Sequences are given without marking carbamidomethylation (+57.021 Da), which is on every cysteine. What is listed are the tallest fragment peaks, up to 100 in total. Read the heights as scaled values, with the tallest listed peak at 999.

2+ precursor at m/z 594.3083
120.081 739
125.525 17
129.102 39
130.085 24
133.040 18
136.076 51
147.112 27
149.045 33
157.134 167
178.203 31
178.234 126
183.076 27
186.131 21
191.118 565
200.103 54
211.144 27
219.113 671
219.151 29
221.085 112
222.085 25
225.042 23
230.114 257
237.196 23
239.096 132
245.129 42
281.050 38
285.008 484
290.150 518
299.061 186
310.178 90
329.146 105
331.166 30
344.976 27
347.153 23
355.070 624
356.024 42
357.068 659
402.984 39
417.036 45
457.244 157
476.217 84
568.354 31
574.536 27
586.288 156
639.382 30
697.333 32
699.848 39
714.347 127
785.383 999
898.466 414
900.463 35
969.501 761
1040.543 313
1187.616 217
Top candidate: FAAIAQEFYK
How sure: 99%
Alternatives: nothing close
Modified residues: none | Theoretical neutral mass: 1186.6023 Da | Share of listed intensity explained: 64% | Backbone bonds with an ion: 9 of 9 | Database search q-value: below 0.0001 | Order not shown by the fragments: none
Peak assignments: 120.08 imm F; 129.10 y1-H2O; 130.09 y1-NH3; 136.08 imm Y; 147.11 y1; 191.12 a2; 200.10 internal-AQ; 219.11 b2; 290.15 b3; 310.18 y2; 329.15 internal-AQE; 457.24 y3; 476.22 internal-AQEF; 586.29 y4; 714.35 y5; 785.38 y6; 898.47 y7; 969.50 y8; 1040.54 y9; 1187.62 p

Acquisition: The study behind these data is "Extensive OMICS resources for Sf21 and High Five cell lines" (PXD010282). The study's record names Spodoptera frugiperda and Trichoplusia ni. Sample conditions: strain: High Five; material: cells; extract: tryptic peptides, high pH reversed-phase prefractionated; method: MaxQuant Andromeda peak list, HCD FTMS. Protein digestion was performed with trypsin. Fragment peaks have been charge-reduced to 1+ wherever their charge could be determined.